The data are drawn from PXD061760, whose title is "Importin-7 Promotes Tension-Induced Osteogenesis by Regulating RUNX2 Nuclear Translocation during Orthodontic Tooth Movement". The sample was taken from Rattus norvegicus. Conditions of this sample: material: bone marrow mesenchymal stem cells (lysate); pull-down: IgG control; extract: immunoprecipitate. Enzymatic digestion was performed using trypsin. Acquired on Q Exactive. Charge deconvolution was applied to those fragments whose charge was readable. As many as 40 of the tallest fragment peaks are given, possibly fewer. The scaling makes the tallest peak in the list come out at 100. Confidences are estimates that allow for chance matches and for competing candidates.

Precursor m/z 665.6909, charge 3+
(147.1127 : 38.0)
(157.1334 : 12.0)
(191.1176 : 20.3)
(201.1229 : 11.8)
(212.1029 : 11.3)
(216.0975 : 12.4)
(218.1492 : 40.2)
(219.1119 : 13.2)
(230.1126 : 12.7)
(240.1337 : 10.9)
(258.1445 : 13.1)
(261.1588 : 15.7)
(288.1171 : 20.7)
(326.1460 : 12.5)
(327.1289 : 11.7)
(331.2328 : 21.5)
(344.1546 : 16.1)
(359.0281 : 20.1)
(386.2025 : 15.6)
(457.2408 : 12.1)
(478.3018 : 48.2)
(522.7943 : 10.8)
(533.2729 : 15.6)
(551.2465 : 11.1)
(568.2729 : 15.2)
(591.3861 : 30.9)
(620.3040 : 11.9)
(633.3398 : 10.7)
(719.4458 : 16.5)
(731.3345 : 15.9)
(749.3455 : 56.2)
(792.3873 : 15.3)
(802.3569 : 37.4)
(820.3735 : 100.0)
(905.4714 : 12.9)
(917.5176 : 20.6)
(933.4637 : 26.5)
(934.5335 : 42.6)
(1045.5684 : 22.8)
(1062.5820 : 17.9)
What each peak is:
y1 147.1127
y2 218.1492
y3 331.2328
y4 478.3018
y5 591.3861
y6 719.4458
y8 934.5335
y9 1062.5820
b2 258.1445
b3 386.2025
b4 533.2729
b5 620.3040
b6 749.3455
b7 820.3735
b8 933.4637
y2-NH3 201.1229
y8-NH3 917.5176
y9-NH3 1045.5684
y9-H2O++ 522.7943
b2-H2O 240.1337
b6-H2O 731.3345
a7 792.3873
a8 905.4714
int TQ-H2O 212.1029
int NT 216.0975
int TQ 230.1126
int IF 261.1588
int SEA 288.1171
int QNT-H2O 326.1460
int QNT 344.1546
int LQNT 457.2408
Ranking:
1. KEQFSEALQNTQIFLAK (prob. 99%)
PTMs: none; Formula: C90H143N23O28; Calculated mass: 1994.0473 Da; Precursor mass error: +1.8 ppm; Matched intensity: 83%; Bonds covered: 14 of 16; Protein match: Dystonin (Dst, A0A8I5ZQD4); Precursor neutral mass: 1994.051 Da; Order not shown by the fragments: K1-E2, N10-T11